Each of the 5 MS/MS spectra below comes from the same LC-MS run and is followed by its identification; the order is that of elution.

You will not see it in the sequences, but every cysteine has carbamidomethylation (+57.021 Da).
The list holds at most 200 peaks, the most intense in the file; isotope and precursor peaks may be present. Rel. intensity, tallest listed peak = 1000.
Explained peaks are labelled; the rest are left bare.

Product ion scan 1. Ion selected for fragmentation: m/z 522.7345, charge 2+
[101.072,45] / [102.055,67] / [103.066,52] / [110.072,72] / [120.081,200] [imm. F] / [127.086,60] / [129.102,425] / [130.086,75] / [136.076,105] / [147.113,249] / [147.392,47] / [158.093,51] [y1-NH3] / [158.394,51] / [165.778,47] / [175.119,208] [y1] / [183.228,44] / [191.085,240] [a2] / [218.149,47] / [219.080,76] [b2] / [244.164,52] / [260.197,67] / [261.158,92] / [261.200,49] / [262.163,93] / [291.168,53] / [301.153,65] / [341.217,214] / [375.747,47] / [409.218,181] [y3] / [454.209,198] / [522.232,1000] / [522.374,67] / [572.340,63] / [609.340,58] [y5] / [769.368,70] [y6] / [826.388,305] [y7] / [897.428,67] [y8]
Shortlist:
#1 M(+15.99)AGCSLSFR 99%
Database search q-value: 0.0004

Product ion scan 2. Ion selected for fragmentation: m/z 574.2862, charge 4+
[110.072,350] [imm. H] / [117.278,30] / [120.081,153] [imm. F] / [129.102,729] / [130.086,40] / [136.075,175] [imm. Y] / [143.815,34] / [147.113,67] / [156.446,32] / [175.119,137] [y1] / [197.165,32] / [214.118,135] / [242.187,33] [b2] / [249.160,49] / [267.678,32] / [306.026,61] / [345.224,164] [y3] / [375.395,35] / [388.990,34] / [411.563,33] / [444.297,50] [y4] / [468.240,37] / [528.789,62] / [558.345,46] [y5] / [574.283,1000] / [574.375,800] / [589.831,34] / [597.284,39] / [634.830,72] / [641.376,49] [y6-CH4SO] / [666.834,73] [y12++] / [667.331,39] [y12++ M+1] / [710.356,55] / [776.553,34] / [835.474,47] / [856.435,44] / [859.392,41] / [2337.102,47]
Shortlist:
#1 KLYDSAFHPDTGEKM(+15.99)NVIGR 90%
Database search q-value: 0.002
Species: Homo sapiens

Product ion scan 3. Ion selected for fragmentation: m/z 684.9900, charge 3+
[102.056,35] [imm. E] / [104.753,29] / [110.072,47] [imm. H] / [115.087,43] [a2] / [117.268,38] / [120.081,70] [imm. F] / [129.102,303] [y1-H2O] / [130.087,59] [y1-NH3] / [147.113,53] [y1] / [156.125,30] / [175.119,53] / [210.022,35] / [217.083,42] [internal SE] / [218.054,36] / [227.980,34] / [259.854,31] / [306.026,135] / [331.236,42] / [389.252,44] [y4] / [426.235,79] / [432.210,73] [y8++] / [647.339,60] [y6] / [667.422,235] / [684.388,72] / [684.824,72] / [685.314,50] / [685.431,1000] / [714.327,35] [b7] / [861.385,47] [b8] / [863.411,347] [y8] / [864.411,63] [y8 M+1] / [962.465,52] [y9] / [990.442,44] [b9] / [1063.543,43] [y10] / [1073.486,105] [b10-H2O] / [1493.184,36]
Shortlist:
#1 AAETHFGFETVSEEEKGGK 90%
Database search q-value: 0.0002
Species: Homo sapiens

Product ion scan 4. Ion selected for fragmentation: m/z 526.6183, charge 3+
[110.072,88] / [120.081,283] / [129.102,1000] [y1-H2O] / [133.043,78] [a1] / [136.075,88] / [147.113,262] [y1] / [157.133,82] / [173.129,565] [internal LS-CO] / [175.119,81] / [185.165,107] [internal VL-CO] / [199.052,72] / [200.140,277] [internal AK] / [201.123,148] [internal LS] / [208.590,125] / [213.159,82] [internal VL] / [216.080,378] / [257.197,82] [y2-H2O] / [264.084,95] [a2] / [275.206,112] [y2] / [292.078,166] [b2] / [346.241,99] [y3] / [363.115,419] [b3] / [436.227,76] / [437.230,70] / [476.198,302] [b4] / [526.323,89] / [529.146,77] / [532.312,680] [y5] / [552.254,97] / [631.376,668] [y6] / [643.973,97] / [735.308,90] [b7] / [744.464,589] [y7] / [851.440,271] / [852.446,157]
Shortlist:
#1 CMALSTAVLVGEAKK 99%
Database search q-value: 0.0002
Species: Homo sapiens

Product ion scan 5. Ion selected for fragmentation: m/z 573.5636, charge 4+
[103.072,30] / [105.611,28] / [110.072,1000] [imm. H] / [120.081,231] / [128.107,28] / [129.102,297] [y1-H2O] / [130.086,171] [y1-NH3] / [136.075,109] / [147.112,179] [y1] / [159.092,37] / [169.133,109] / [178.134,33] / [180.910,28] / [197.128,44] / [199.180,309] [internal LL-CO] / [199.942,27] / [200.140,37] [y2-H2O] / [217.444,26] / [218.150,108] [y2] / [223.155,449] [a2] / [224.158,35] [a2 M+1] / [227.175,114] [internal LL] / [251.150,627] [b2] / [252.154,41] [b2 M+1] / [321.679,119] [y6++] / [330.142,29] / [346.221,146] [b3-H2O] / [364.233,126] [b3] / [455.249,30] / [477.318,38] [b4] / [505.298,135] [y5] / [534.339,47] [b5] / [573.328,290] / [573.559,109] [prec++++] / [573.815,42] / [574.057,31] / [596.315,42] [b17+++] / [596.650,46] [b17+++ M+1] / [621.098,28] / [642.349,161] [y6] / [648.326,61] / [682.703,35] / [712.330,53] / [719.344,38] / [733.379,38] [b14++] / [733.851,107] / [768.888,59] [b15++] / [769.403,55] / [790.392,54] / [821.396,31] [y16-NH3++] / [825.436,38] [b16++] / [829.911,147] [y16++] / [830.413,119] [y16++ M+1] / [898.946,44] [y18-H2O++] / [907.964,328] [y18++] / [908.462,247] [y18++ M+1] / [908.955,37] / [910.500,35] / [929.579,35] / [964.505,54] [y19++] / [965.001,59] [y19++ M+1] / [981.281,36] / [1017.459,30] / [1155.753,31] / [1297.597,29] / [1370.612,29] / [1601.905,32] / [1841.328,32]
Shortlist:
#1 HLLIGVSSDRGLCGAIHSSIAK 98%
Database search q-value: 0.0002
Species: Homo sapiens

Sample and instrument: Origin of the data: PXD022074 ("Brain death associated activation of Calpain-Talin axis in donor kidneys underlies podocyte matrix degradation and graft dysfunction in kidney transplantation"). The sample was sourced from Homo sapiens. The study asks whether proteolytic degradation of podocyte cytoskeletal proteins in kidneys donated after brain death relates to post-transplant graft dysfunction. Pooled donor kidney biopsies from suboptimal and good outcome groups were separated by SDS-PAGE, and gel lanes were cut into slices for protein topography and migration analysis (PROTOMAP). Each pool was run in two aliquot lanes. Conditions of this sample: run type: fraction series; material: kidney cortex biopsy, pooled; fraction: gel slice 17. The digesting enzyme was trypsin. Measured on Q Exactive HF.